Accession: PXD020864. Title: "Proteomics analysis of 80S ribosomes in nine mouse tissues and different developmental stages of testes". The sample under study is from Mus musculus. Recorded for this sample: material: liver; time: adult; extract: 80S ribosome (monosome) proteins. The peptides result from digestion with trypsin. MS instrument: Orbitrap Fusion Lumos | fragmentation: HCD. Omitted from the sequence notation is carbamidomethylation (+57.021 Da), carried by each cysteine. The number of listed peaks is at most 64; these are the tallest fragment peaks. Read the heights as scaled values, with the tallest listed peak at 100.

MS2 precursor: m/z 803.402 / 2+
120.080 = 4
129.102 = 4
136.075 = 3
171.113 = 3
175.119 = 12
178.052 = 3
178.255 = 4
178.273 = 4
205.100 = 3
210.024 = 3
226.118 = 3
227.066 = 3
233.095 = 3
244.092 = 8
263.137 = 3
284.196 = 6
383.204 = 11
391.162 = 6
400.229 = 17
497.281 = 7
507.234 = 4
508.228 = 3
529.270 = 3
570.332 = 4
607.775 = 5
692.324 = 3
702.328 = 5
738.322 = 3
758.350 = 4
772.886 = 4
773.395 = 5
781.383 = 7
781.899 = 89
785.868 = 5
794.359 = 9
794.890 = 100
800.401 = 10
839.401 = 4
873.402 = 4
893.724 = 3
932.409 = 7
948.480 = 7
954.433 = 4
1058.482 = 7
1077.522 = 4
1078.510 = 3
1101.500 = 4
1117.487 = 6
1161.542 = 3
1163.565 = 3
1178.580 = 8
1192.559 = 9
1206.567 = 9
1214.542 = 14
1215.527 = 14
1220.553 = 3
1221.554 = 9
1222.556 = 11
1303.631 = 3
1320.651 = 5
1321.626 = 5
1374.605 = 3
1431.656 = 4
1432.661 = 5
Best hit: (carb)-LTRDETNYGIPQR
Certainty: moderate
Measured neutral mass: 1604.789 Da
Peak identities: 175.119: y1, 400.229: y3, 570.332: y5, 948.480: y8, 1077.522: y9, 1192.559: y10, 529.270: b4, 873.402: b7, 1206.567: b10, 1303.631: b11, 1431.656: b12, 383.204: y3-NH3, 1432.661: y12-NH3, 129.102: a1, 1178.580: a10, 794.890: precursor-NH3^2+, 136.075: imm(Y)